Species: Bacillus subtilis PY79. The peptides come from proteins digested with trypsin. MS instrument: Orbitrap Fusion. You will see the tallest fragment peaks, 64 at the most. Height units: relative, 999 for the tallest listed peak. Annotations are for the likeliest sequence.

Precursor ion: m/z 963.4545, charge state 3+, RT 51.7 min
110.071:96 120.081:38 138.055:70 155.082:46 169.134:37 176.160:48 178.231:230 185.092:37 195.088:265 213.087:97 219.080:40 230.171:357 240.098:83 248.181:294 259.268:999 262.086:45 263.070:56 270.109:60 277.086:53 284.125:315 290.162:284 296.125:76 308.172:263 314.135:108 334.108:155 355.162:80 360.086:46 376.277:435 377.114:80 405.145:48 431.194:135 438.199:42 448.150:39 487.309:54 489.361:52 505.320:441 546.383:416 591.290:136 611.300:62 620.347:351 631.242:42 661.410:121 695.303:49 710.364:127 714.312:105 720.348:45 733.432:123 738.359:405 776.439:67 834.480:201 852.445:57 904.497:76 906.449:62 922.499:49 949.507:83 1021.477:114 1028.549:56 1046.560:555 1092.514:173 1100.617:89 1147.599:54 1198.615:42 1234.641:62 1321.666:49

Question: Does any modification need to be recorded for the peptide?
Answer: Yep: oxidation on M12 and a TMT 6/10/11-plex tag on K25.

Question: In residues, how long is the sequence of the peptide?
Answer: Its length is 25 residues.

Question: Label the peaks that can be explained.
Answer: y1 +K[+229.1629] = 376.277; y2 +E = 505.320; y3 +D = 620.347; y4 +I = 733.432; y5 +T = 834.480; y6 +D = 949.507; y7 +P = 1046.560; y8 +T = 1147.599; y9 +S = 1234.641; y10 +S = 1321.666; b2 +HG = 195.088; b3 +L = 308.172; b6 +PGE = 591.290; b7 +F = 738.359; b9 +PA = 906.449; b10 +D = 1021.477; b11 +A = 1092.514; y2-18 = 487.309; y7-18 = 1028.549; b3-18 = 290.162; b7-18 = 720.348; a7 = 710.364; internal-PG = 155.082; internal-PD-28 = 185.092; internal-PD = 213.087; internal-AM[+15.9949] = 219.080; internal-M[+15.9949]E = 277.086; internal-PGE = 284.125; internal-TPD-18 = 296.125; internal-TPD = 314.135; internal-DAM[+15.9949] = 334.108; internal-PADA = 355.162; internal-M[+15.9949]EQ = 405.145; internal-PGEF = 431.194; internal-PADAM[+15.9949]E = 631.242; immonium H = 110.071; immonium F = 120.081; whole tag = 230.171

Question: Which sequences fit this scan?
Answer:
* HGLPGEFPADAM[+15.9949]EQASSTPDTIDEK[+229.1629] (confidence 99%)

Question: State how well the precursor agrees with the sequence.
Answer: The theoretical m/z is 963.4534, which gives an error of +1.1 ppm.

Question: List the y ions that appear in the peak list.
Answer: y1, y2, y3, y4, y5, y6, y7, y8, y9 and y10.

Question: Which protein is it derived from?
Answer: Ribonuclease R (rnr, O32231), residues 219 to 243.

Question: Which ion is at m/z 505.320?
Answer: The m/z 505.320 peak is y2, meaning the last 2 residues (EK), charge 1+.